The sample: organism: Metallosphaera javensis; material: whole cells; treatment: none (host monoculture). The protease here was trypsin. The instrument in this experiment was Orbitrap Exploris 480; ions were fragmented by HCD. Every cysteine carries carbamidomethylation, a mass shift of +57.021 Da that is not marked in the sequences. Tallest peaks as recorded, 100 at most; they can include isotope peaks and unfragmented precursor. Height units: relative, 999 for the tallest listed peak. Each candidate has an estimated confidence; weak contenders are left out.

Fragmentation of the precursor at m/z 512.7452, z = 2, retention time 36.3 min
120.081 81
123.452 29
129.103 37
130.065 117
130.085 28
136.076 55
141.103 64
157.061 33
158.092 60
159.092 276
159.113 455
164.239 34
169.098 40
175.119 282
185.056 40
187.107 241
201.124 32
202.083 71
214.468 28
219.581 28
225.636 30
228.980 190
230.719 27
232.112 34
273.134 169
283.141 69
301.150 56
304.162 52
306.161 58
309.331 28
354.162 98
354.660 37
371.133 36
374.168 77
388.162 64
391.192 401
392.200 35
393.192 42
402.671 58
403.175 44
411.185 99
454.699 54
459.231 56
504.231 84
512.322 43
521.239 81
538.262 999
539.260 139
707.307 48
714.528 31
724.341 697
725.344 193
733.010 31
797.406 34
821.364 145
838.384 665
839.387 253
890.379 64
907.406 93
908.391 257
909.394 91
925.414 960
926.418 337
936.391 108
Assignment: VSNWFSER
Posterior probability: 99%
Formula: C46H65N13O14
Calculated monoisotopic mass: 1023.4774 Da
Mass error: -1.5 ppm
Bonds covered: 7 of 7
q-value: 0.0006
Observed mass: 1023.476 Da
Fragment annotation: 175.119 (y1+) | 304.162 (y2+) | 391.192 (y3+) | 538.262 (y4+) | 724.341 (y5+) | 838.384 (y6+) | 925.414 (y7+) | 187.107 (b2+) | 301.150 (b3+) | 158.092 (y1-NH3+) | 374.168 (y3-NH3+) | 521.239 (y4-NH3+) | 354.162 (y5-NH3++) | 821.364 (y6-NH3+) | 411.185 (y6-NH3++) | 907.406 (y7-H2O+) | 908.391 (y7-NH3+) | 454.699 (y7-NH3++) | 169.098 (b2-H2O+) | 283.141 (b3-H2O+) | 159.113 (a2+) | 504.231 (p-NH3++) | 202.083 (int(SN)) | 388.162 (int(SNW)) | 120.081 (immonium F) | 159.092 (immonium W) | 354.660 (y5-NH3++ 13C) | 392.200 (y3+ 13C) | 725.344 (y5+ 13C) | 839.387 (y6+ 13C) | 909.394 (y7-NH3+ 13C) | 926.418 (y7+ 13C)